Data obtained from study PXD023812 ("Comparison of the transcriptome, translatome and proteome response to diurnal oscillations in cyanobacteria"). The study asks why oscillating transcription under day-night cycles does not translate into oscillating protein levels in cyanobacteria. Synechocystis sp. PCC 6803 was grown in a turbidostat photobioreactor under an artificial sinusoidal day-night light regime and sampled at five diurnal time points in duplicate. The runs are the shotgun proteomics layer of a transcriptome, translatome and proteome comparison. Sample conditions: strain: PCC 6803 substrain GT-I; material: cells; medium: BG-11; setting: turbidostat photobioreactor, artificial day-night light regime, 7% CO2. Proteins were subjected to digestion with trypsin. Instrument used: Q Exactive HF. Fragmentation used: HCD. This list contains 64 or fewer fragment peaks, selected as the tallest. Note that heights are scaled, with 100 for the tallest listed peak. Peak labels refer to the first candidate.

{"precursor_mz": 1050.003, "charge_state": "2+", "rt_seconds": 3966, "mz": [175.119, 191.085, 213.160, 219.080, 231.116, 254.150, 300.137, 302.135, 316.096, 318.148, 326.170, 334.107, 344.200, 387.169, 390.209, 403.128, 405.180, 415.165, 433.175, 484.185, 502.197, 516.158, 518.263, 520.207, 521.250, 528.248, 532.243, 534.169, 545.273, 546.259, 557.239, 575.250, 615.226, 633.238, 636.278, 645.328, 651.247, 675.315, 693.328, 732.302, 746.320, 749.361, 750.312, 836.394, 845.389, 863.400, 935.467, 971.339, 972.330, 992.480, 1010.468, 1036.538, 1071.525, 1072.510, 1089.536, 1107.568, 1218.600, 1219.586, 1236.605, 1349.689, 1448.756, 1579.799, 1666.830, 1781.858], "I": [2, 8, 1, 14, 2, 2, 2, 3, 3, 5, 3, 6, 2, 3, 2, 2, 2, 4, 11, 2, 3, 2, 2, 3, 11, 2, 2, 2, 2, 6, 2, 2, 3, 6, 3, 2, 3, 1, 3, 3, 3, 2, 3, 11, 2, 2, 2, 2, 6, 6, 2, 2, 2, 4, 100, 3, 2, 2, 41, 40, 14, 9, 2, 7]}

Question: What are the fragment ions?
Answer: 175.12 y1, 191.09 a2, 213.16 VL internal, 219.08 b2, 231.12 MV internal, 254.15 PGV internal, 300.14 b3-H2O, 302.14 VN[Deamidated]S internal, 316.10 N[Deamidated]SM-H2O internal, 318.15 b3, 334.11 N[Deamidated]SM internal, 344.20 MVL internal, 390.21 y3, 405.18 a4, 415.17 b4-H2O, 433.18 b4, 502.20 b5-H2O, 520.21 b5, 521.25 y4, 545.27 y10^2+, 633.24 b6-H2O, 636.28 y5, 651.25 b6, 732.30 b7-H2O, 749.36 y6, 750.31 b7, 836.39 y7, 845.39 b8-H2O, 863.40 b8, 935.47 y8, 992.48 y9, 1010.47 b9, 1071.53 y10-H2O, 1072.51 y10-NH3, 1089.54 y10, 1218.60 y11-H2O, 1219.59 y11-NH3, 1236.61 y11, 1349.69 y12, 1448.76 y13, 1579.80 y14, 1666.83 y15, 1781.86 y16

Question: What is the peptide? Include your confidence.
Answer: SMVN[Deamidated]SMVLFPGVSLDMTNR
Probability correct: 99%
Not ruled out: -

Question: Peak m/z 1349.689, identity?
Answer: m/z: 1349.689 | Ion: y12 | Description: the last 12 residues (LFPGVSLDMTNR), charge 1+